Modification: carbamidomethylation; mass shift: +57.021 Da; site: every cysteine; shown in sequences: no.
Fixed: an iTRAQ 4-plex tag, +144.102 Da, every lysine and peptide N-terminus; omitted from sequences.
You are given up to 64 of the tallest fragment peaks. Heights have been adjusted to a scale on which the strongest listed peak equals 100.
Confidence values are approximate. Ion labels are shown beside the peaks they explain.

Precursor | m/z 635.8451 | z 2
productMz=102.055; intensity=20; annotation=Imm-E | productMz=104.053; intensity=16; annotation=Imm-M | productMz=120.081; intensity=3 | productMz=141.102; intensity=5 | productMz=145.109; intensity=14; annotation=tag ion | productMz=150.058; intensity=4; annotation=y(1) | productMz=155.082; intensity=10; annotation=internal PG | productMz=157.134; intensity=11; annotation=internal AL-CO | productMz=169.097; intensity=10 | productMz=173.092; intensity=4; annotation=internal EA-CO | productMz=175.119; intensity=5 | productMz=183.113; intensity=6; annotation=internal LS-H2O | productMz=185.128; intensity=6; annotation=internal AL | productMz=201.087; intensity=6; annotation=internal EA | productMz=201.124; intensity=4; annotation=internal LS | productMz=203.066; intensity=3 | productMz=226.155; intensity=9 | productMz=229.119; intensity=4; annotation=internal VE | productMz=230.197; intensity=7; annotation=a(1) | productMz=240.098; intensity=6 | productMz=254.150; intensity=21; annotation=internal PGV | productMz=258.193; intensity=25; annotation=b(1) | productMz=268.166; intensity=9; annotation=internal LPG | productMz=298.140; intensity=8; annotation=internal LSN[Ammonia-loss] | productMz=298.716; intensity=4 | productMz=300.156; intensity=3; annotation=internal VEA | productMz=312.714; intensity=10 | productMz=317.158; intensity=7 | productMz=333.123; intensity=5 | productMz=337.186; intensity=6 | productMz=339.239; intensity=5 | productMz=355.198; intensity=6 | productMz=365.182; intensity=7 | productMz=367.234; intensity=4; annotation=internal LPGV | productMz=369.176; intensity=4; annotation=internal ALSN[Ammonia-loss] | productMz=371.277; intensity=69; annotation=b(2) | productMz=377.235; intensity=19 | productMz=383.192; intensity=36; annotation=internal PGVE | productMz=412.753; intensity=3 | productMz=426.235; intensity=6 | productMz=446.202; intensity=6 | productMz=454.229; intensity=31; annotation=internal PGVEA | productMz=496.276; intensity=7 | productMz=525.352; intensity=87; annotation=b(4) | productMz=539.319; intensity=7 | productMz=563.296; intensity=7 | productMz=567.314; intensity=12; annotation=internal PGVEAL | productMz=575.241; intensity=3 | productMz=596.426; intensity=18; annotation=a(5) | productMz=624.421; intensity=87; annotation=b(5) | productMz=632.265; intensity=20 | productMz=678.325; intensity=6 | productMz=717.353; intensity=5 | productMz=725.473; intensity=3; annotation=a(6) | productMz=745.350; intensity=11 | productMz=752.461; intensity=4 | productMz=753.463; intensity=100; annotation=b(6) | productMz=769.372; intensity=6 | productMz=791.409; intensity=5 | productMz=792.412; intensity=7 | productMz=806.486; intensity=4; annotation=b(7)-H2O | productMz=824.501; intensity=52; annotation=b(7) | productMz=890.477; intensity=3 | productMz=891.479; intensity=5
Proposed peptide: ILPGVEALSN[Ammonia-loss]M
Estimated confidence: fair, 65%
Also possible: other (speculative, 35%)
Observed mass: 1269.676 Da

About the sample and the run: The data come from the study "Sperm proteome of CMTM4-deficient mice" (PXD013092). The material is from Mus musculus. Sample details: material: sperm; itraq mix: Cmtm4 knockout and wild type. Protein digestion was performed with trypsin. Acquisition was done on Q Exactive.